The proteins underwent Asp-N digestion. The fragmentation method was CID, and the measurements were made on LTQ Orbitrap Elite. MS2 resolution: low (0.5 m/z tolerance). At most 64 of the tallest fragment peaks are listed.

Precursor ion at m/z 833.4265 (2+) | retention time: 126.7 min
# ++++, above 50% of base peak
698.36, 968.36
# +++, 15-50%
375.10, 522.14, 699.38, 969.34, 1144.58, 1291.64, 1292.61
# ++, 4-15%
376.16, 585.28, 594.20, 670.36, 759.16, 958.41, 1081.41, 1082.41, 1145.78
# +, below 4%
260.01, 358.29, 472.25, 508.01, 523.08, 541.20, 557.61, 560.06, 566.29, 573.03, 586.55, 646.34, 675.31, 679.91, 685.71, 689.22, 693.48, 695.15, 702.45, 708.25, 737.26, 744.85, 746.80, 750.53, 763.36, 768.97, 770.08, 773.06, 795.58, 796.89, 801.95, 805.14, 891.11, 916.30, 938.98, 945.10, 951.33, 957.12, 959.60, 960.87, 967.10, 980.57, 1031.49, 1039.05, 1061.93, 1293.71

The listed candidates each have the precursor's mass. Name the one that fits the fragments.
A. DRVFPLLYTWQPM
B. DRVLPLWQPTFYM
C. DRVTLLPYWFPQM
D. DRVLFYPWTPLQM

Answer: C

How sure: 0.99
Interpreted peaks:
| m/z | ion |
|---|---|
| 375.10 | y(3)+ |
| 376.16 | y(3)+ isotope |
| 472.25 | b(4)+ |
| 522.14 | y(4)+ |
| 523.08 | y(4)+ isotope |
| 585.28 | b(5)+ |
| 670.36 | a(6)+ |
| 698.36 | b(6)+ |
| 699.38 | b(6)+ isotope |
| 708.25 | y(5)+ |
| 951.33 | y(7)-NH3+ |
| 958.41 | b(8)+ |
| 959.60 | b(8)+ isotope |
| 968.36 | y(7)+ |
| 969.34 | y(7)+ isotope |
| 1081.41 | y(8)+ |
| 1082.41 | y(8)+ isotope |
| 1144.58 | b(9)+ |
| 1145.78 | b(9)+ isotope |
| 1291.64 | b(10)+ |
| 1292.61 | b(10)+ isotope |